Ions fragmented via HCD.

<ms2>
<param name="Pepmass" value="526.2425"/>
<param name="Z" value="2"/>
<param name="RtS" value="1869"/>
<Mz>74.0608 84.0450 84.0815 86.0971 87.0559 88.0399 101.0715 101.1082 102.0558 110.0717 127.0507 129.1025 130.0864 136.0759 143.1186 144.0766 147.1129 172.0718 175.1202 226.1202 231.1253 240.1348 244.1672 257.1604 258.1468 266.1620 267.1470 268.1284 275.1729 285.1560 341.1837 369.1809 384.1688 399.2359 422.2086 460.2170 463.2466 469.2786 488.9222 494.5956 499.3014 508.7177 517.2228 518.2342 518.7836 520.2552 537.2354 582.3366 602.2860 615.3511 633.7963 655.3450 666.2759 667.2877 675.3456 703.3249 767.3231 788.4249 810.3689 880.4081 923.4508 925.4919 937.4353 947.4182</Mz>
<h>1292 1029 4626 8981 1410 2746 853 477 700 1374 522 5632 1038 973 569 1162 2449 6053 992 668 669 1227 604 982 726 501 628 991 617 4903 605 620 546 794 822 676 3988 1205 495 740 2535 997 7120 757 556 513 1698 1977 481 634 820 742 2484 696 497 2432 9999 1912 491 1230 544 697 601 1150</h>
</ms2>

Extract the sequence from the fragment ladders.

The precursor, m/z 526.2425 with charge state 2+, has neutral mass 1050.470 Da.

With water plus a proton (19.018) as the starting point, the y ladder from the C-terminus reads:
y1 147.1129: +128.0951 = K
y2 275.1729: +128.0600 = Q
y3 422.2086: +147.0357 = M(+15.99)
y4 537.2354: +115.0268 = D
y5 666.2759: +129.0405 = E
y6 767.3231: +101.0472 = T
y7 880.4081: +113.0850 = L/I
y8 937.4353: +57.0272 = G
The gap from the last y ion to the whole peptide (MH+) is 114.04, which corresponds to N

b series, N-terminal end first, starting from the mass of a proton (1.007):
b2 172.0718: +171.0645 = a gap that fits G + N (order open)
b3 285.1560: +113.0842 = L/I

NGLTEDM(+15.99)QK matches; calculated mass 1050.465 Da. These steps cannot tell L from I.

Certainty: very strong
Explained peaks:
147.1129	y1 +K
275.1729	y2 +Q
422.2086	y3 +M(+15.99)
537.2354	y4 +D
666.2759	y5 +E
767.3231	y6 +T
384.1688	y6^2
880.4081	y7 +L
937.4353	y8 +G
172.0718	b2 +NG
285.1560	b3 +L
129.1025	y1-18
130.0864	y1-17
258.1468	y2-17
703.3249	y6-64
460.2170	y8-18^2
267.1470	b3-18
268.1284	b3-17
369.1809	b4-17
87.0559	a1
144.0766	a2
257.1604	a3
74.0608	imm(T)
84.0450	imm(E-18)
84.0815	imm(K-17)
86.0971	imm(L/I)
88.0399	imm(D)
101.0715	imm(Q)
101.1082	imm(K)
102.0558	imm(E)